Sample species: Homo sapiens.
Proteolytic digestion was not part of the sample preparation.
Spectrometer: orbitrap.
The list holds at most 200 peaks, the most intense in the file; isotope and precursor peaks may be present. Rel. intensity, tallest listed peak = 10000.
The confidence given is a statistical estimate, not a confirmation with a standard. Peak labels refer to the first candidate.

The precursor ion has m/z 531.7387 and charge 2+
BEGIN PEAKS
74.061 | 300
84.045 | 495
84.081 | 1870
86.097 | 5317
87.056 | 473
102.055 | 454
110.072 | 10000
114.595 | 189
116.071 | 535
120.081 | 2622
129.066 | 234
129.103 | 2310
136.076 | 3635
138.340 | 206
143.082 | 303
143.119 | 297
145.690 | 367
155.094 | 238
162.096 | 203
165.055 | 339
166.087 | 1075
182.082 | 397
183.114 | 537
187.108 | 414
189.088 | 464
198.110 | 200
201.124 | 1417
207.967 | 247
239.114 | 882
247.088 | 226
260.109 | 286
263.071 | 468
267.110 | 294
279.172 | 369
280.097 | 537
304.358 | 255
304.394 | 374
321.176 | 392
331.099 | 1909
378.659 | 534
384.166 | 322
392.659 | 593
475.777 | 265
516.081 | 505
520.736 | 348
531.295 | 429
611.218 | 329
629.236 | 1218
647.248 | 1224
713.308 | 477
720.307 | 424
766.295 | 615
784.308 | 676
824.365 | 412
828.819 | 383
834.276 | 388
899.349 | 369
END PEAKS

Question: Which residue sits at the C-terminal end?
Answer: Phenylalanine [F].

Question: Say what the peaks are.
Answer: 166.087 y1, 279.172 y2, 824.365 y7, 239.114 b2, 647.248 b6, 784.308 b7, 392.659 b7^2, 629.236 b6-H2O, 720.307 b7-CH4SO, 766.295 b7-H2O, 74.061 Imm-T, 86.097 Imm-L/I, 110.072 Imm-H, 120.081 Imm-F

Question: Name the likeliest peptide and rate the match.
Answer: {"HTM[+15.9949]SSSHLF": "fairly high"}

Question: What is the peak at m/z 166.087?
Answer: That peak, m/z 166.087, is y1: the last residue (F), charge 1+.

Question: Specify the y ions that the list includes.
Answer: y1, y2 and y7.

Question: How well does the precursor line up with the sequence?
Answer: Calculated m/z: 531.7373; error: +2.6 ppm.